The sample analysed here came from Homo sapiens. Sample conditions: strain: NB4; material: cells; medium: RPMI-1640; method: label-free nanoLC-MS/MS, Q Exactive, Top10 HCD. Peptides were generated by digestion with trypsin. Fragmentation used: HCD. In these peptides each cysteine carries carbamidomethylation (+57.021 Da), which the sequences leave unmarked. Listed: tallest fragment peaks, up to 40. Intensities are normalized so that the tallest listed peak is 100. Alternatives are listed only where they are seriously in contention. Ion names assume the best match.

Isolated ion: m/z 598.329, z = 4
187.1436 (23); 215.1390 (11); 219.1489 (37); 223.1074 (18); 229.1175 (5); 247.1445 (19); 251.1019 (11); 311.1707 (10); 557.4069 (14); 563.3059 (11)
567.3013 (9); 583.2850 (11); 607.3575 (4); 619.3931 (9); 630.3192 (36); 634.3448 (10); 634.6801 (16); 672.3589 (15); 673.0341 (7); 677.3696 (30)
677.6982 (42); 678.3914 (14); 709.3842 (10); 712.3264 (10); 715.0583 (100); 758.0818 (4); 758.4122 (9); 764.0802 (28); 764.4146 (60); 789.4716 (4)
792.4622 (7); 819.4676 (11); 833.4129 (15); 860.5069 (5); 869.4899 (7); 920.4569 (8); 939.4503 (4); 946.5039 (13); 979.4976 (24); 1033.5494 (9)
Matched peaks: 869.4899: y7; 567.3013: y9^2+ +TY; 563.3059: y14^3+; 634.3448: y16^3+ +NV; 677.3696: y17^3+ +E; 715.0583: y18^3+ +L; 764.0802: y19^3+ +F; 247.1445: b2 +VF; 219.1489: a2; 634.6801: y16^3+ isotope; 677.6982: y17^3+ isotope; 764.4146: y19^3+ isotope
ID: VFLENVIRDAVTYTEHAKRK via the M+1 peak
ID confidence: 60%
Competing matches: VFLEN[Deamidated]VIRDAVTYTEHAKRK, probability 30%